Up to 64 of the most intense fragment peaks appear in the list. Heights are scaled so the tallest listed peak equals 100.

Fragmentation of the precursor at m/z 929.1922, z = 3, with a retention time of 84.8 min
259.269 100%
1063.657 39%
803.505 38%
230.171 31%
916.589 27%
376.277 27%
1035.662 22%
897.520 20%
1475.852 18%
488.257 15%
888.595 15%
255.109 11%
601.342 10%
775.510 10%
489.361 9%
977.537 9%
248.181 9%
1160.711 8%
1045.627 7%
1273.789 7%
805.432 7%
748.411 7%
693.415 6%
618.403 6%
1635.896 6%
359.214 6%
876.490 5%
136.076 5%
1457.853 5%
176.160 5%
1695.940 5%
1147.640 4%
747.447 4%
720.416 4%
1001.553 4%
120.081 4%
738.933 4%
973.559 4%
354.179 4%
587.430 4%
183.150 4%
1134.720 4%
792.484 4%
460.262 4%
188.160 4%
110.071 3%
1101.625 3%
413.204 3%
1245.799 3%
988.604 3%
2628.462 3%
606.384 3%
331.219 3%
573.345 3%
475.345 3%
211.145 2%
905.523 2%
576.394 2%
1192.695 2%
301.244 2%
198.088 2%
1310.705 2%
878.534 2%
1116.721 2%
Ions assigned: 120.081 immonium F, 136.076 immonium Y, 183.150 int PL-CO, 211.145 int PL, 230.171 whole tag, 376.277 y1+, 413.204 int PLSD, 489.361 y2+, 587.430 b1+, 618.403 y3+, 747.447 y4+, 775.510 a3+, 803.505 b3+, 876.490 y5+, 888.595 a4+, 916.589 b4+, 977.537 y6+, 1035.662 a5+, 1063.657 b5+, 1147.640 y8+, 1160.711 b6+, 1245.799 a7+, 1273.789 b7+, 1310.705 y9+, 1457.853 b9-H2O+, 1475.852 b9+, 1695.940 b11+
Shortlist:
#1 [+229.1629]-K[+229.1629]SELFPLSDYGLTEEEIK[+229.1629]	almost certain
PTMs: a TMT 6/10/11-plex tag on the N-terminus, a TMT 6/10/11-plex tag on K1 and a TMT 6/10/11-plex tag on K18; Molecular formula: C119[13C]12H208N23[15N]3O39; Theoretical neutral mass: 2784.5406 Da; Explained intensity: 53%; Bond coverage: 15 of 17; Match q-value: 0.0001; Source protein: 2-oxoglutarate dehydrogenase E1 component (odhA, P23129); Protein's organism: Bacillus subtilis; Observed mass: 2784.555 Da

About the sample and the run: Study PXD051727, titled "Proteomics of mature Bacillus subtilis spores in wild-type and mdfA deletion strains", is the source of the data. Taxonomy: Bacillus subtilis PY79. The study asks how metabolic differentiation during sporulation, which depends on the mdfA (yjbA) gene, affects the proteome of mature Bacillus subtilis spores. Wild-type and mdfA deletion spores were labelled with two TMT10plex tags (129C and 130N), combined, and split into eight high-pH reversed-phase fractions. Sample conditions: strain: PY79; material: mature spores; extract: high pH reversed-phase peptide fraction; fraction: 5. Enzymatic digestion was performed using trypsin. The data come from Orbitrap Fusion.